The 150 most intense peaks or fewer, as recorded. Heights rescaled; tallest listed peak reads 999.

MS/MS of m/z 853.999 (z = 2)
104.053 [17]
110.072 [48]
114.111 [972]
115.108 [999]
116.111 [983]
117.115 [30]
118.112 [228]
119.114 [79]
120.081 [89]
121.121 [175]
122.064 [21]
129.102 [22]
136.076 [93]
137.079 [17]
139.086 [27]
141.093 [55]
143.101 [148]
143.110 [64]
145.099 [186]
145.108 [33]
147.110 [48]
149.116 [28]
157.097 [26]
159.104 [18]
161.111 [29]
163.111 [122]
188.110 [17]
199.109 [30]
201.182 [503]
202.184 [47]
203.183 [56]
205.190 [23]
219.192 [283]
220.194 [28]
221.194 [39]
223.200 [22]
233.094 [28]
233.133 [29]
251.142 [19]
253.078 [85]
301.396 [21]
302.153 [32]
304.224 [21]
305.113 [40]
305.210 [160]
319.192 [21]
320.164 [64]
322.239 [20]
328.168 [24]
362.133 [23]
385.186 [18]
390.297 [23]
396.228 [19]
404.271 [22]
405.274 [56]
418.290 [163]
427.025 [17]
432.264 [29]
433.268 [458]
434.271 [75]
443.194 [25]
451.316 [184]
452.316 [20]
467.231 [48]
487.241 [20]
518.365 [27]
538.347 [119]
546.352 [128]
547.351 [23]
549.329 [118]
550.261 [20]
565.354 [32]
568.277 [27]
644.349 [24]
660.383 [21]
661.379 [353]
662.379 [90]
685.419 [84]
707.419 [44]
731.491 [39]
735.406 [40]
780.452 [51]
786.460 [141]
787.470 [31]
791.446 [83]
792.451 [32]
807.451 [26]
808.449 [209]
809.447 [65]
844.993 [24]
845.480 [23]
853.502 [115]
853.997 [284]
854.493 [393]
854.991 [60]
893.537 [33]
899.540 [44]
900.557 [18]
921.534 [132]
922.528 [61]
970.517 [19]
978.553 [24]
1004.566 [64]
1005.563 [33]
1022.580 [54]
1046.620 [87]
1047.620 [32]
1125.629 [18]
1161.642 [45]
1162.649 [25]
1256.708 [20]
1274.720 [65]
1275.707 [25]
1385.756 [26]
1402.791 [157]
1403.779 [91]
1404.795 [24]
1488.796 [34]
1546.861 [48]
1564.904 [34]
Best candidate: (itraq8)-QLDFITFSK(itraq8)
Match probability: 99%
PTMs: an iTRAQ 8-plex tag on the N-terminus and an iTRAQ 8-plex tag on K9 | Theoretical neutral mass: 1705.9864 Da | Explained intensity: 64% | From protein: Myosin heavy chain type 1 (C7M84_008946, A0A423T857) | Location: 31-39 | Measured neutral mass: 1705.983 Da
Ion assignments: tag reporter = 114.111 | tag reporter = 115.108 | tag reporter = 116.111 | tag reporter = 117.115 | tag reporter = 118.112 | tag reporter = 119.114 | tag reporter = 121.121 | intact tag = 305.210 | a1 = 405.274 | b1 = 433.268 | b1 isotope = 434.271 | y1 = 451.316 | y1 isotope = 452.316 | a2 = 518.365 | y2 = 538.347 | b2 = 546.352 | b2 isotope = 547.351 | b3-NH3 = 644.349 | b3 = 661.379 | b3 isotope = 662.379 | y3 = 685.419 | a4 = 780.452 | y4 = 786.460 | y4 isotope = 787.470 | b4 = 808.449 | b4 isotope = 809.447 | precursor-H2O++ = 844.993 | precursor-NH3++ = 845.480 | precursor++ = 853.997 | precursor++ isotope = 854.493 | precursor++ 2nd isotope = 854.991 | a5 = 893.537 | y5 = 899.540 | b5 = 921.534 | b6-H2O = 1004.566 | b6-H2O isotope = 1005.563 | b6 = 1022.580 | y6 = 1046.620 | y6 isotope = 1047.620 | y7 = 1161.642 | y7 isotope = 1162.649 | y8-H2O = 1256.708 | y8 = 1274.720

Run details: organism=Penaeus vannamei. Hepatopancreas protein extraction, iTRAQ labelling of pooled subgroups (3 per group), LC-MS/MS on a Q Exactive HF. Sample details: material: hepatopancreas; treatment: white spot syndrome virus infection; time: 12 h post infection. The protease used was trypsin. Acquired on Q Exactive HF.